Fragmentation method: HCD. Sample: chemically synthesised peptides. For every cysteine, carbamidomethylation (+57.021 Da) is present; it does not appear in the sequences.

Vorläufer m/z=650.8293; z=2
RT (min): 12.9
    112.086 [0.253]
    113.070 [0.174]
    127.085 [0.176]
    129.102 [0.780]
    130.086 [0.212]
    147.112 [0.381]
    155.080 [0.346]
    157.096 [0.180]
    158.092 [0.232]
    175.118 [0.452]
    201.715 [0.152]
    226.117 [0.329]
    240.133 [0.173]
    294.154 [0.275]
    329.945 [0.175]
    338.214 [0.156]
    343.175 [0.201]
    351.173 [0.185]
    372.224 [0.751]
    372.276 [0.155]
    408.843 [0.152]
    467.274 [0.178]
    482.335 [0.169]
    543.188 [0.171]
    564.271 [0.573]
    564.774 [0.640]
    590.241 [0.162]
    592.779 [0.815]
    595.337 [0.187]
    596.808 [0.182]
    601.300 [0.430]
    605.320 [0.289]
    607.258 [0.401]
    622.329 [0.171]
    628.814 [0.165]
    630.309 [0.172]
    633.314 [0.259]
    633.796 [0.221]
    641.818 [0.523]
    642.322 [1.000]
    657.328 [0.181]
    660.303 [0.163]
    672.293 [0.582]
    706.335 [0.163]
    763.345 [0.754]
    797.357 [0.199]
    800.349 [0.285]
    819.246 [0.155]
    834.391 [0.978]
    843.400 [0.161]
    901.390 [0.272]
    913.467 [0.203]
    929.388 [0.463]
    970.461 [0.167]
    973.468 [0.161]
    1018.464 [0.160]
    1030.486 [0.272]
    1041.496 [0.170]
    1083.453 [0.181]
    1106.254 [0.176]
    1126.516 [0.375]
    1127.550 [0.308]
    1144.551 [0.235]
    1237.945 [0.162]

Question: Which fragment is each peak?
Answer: 175.118 (y1); 607.258 (y5); 706.335 (y6); 763.345 (y7); 834.391 (y8); 1144.551 (y11); 601.300 (y12^2+); 157.096 (b2); 467.274 (b5); 595.337 (b7); 158.092 (y1-NH3); 343.175 (y3-NH3); 590.241 (y5-NH3); 973.468 (y9-NH3); 1030.486 (y10-NH3); 1127.550 (y11-NH3); 564.271 (y11-NH3^2+); 592.779 (y12-NH3^2+); 129.102 (a2); 641.818 (parent-H2O^2+); 642.322 (parent-NH3^2+); 127.085 (internal GP-CO); 155.080 (internal GP); 112.086 (Imm-R-NH3); 564.774 (y11-NH3^2+ M+1)

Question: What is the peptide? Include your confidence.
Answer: VGPGRAGVSCQGR 0.99

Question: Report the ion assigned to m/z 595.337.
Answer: Ion b7 is the peak at m/z 595.337: the first 7 residues (VGPGRAG), charge 1+.

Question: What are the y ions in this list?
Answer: y1, y5, y6, y7, y8, y11 and y12.

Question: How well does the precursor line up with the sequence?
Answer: Referenced to the computed m/z of 650.8306, the error is -2.0 ppm.